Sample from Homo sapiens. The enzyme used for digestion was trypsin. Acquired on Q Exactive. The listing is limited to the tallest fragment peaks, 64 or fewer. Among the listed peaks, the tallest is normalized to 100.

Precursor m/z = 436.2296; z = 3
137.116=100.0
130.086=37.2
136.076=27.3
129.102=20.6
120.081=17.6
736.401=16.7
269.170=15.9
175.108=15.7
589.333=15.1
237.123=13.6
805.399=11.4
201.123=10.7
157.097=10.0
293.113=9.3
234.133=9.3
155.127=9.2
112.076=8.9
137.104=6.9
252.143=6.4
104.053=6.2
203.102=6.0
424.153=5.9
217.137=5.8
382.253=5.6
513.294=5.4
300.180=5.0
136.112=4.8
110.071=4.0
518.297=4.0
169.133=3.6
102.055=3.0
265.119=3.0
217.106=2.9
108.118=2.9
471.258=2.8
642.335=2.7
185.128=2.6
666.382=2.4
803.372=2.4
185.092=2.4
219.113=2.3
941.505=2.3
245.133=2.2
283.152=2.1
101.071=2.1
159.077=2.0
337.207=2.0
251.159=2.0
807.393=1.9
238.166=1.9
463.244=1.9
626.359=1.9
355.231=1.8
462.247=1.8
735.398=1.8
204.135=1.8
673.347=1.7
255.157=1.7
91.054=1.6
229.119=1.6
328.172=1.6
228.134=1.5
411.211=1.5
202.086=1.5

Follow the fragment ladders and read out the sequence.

Precursor m/z 436.2296 at 3+ works out to 1305.667 Da neutral mass.

y series, reading in from the C-terminus, initial value water plus a proton (19.018):
y1 155.127: +136.109 = K(+8.01)
y2 269.170: +114.043 = N
y3 382.253: +113.083 = L/I
y4 513.294: +131.041 = M
y5 642.335: +129.041 = E
y6 805.399: +163.064 = Y
y7 941.505: +136.106 = K(+8.01)
The last y ion falls 365.17 short of MH+, which corresponds to a gap, left open

Together the steps give {365.17}K[+8.0142]YEMLNK[+8.0142], with each open stretch written as its mass. Any L could be I.

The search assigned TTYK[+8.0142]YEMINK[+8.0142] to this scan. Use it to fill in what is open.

365.17: TTY, 365.159 by calculation
The peptide's calculated mass is 1305.661 Da.

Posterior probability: 99%
Fragment ions: 155.127 -> y1; 269.170 -> y2; 382.253 -> y3; 513.294 -> y4; 642.335 -> y5; 805.399 -> y6; 941.505 -> y7; 471.258 -> y7^2; 203.102 -> b2; 137.116 -> y1-18; 251.159 -> y2-18; 252.143 -> y2-17; 462.247 -> y7-18^2; 185.092 -> b2-18; 175.108 -> a2; 424.153 -> int. YEM; 463.244 -> int. YK[+8.0142]Y; 102.055 -> Imm-E; 104.053 -> Imm-M; 136.076 -> Imm-Y